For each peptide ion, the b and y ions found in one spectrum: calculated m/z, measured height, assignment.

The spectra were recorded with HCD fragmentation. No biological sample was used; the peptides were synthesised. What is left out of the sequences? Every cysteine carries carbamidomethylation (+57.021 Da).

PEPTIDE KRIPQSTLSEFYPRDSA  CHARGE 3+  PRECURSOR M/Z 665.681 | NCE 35
248.174 : 6 (b4++)
273.138 : 8 (y5++)
285.203 : 8 (b2)
312.203 : 5 (b5++)
354.669 : 4 (y6++)
355.719 : 4 (b6++)
398.287 : 7 (b3)
406.243 : 18 (b7++)
428.203 : 12 (y7++)
448.215 : 7 (y4)
462.785 : 4 (b8++)
506.301 : 6 (b9++)
545.268 : 100 (y5)
570.822 : 7 (b10++)
623.399 : 22 (b5)
644.356 : 4 (b11++)
708.331 : 52 (y6)
811.478 : 13 (b7)
855.400 : 68 (y7)
924.562 : 7 (b8)
984.442 : 26 (y8)
1071.474 : 73 (y9)
1140.637 : 8 (b10)
1184.558 : 14 (y10)

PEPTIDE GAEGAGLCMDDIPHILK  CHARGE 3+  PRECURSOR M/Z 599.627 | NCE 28
129.066 : 55 (b2)
147.113 : 19 (y1)
258.108 : 18 (b3)
260.197 : 27 (y2)
304.200 : 13 (y5++)
315.130 : 11 (b4)
373.281 : 8 (y3)
386.167 : 7 (b5)
475.769 : 8 (y8++)
510.340 : 4 (y4)
541.289 : 16 (y9++)
556.273 : 8 (b7)
607.393 : 100 (y5)
621.305 : 83 (y10++)
677.846 : 19 (y11++)
706.357 : 58 (y12++)
720.477 : 11 (y6)
741.876 : 21 (y13++)
770.387 : 87 (y14++)
834.908 : 29 (y15++)
950.531 : 33 (y8)
1077.398 : 6 (b11)
1081.571 : 29 (y9)
1241.602 : 25 (y10)

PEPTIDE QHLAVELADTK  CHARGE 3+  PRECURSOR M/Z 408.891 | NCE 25
147.113 : 19 (y1)
217.616 : 2 (y4++)
248.160 : 63 (y2)
266.125 : 10 (b2)
274.158 : 17 (y5++)
339.682 : 3 (b6++)
363.187 : 31 (y3)
379.209 : 19 (b3)
434.225 : 100 (y4)
450.246 : 70 (b4)
547.309 : 87 (y5)
549.314 : 51 (b5)
676.351 : 47 (y6)
678.357 : 48 (b6)
791.441 : 3 (b7)

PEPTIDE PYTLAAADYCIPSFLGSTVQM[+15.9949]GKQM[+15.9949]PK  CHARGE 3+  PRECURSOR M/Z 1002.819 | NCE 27
147.113 : 13 (y1)
244.166 : 23 (y2)
261.123 : 77 (b2)
362.171 : 100 (b3)
391.201 : 18 (y3)
475.255 : 46 (b4)
546.292 : 56 (b5)
617.329 : 46 (b6)
662.323 : 13 (y12++)
688.366 : 25 (b7)
704.376 : 17 (y6)
803.393 : 30 (b8)
884.442 : 69 (y16++)
966.457 : 17 (b9)
979.470 : 19 (y8)
1020.999 : 72 (y18++)
1078.538 : 23 (y9)
1102.531 : 20 (y19++)
1160.045 : 29 (y20++)
1179.586 : 21 (y10)
1195.563 : 42 (y21++)
1231.082 : 22 (y22++)
1239.571 : 30 (b11)
1266.600 : 40 (y23++)
1266.618 : 40 (y11)
1323.640 : 45 (y12)
1767.877 : 26 (y16)

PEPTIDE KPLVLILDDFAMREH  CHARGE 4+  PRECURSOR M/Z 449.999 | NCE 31
156.077 : 35 (y1)
215.104 : 2 (y5+++)
226.155 : 8 (b2)
285.119 : 2 (y2)
286.634 : 1 (y4++)
322.153 : 5 (y5++)
339.239 : 20 (b3)
378.506 : 2 (y9+++)
395.687 : 25 (y6++)
438.307 : 55 (b4)
441.220 : 13 (y3)
453.200 : 23 (y7++)
510.714 : 53 (y8++)
551.392 : 100 (b5)
567.256 : 48 (y9++)
572.261 : 29 (y4)
623.798 : 7 (y10++)
643.298 : 43 (y5)
664.476 : 33 (b6)
790.366 : 18 (y6)
905.393 : 15 (y7)
1020.420 : 19 (y8)
1133.504 : 2 (y9)

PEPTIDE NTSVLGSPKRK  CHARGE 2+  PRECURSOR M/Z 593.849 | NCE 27
147.113 : 38 (y1)
216.098 : 57 (b2)
303.130 : 10 (b3)
402.198 : 23 (b4)
442.787 : 8 (y8++)
486.303 : 45 (y9++)
515.282 : 12 (b5)
520.796 : 14 (b10++)
528.362 : 26 (y4)
536.827 : 22 (y10++)
615.394 : 15 (y5)
672.415 : 100 (y6)
785.499 : 100 (y7)
884.568 : 25 (y8)
971.600 : 36 (y9)

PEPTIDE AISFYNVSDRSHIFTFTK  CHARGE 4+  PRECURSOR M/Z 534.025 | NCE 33
147.113 : 22 (y1)
185.128 : 32 (b2)
248.160 : 19 (y2)
272.160 : 5 (b3)
395.229 : 11 (y3)
496.277 : 18 (y4)
517.935 : 3 (y13+++)
568.814 : 9 (y9++)
572.290 : 24 (y14+++)
580.290 : 4 (b15+++)
621.313 : 8 (y15+++)
626.328 : 6 (y10++)
643.345 : 25 (y5)
669.844 : 60 (y11++)
696.335 : 2 (b6)
719.378 : 29 (y12++)
756.429 : 11 (y6)
776.399 : 75 (y13++)
795.404 : 2 (b7)
857.931 : 100 (y14++)
931.465 : 6 (y15++)

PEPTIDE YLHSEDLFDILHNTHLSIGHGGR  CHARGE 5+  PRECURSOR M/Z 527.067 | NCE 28
277.155 : 5 (b2)
342.183 : 8 (y7++)
373.161 : 10 (b6++)
398.725 : 6 (y8++)
414.214 : 8 (b3)
426.221 : 7 (y4)
429.222 : 31 (y12+++)
466.916 : 42 (y13+++)
467.254 : 36 (y9++)
483.242 : 13 (y5)
504.611 : 37 (y14+++)
542.953 : 100 (y15+++)
574.800 : 17 (y11++)
591.976 : 56 (y16+++)
596.326 : 9 (y6)
629.671 : 10 (y17+++)
643.329 : 18 (y12++)
683.358 : 18 (y7)
699.871 : 9 (y13++)
745.315 : 28 (b6)
858.399 : 34 (b7)
1120.495 : 8 (b9)

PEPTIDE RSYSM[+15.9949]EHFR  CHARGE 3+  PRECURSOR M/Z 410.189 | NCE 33
175.119 : 50 (y1)
230.127 : 64 (y3++)
244.140 : 18 (b2)
294.648 : 5 (y4++)
322.187 : 100 (y2)
407.204 : 46 (b3)
454.190 : 1 (b7++)
459.246 : 90 (y3)
494.236 : 59 (b4)
588.289 : 40 (y4)
641.271 : 8 (b5)
770.314 : 5 (b6)
822.356 : 1 (y6)

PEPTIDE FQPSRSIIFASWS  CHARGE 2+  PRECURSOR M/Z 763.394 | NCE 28
276.134 : 73 (b2)
292.129 : 53 (y2)
379.161 : 21 (y3)
465.264 : 9 (b8++)
538.798 : 12 (b9++)
574.317 : 21 (b10++)
597.267 : 13 (y5)
617.833 : 12 (b11++)
625.830 : 26 (y11++)
710.872 : 12 (b12++)
816.436 : 26 (b7)
929.520 : 53 (b8)
1076.589 : 41 (b9)
1147.626 : 48 (b10)
1234.658 : 89 (b11)
1250.653 : 100 (y11)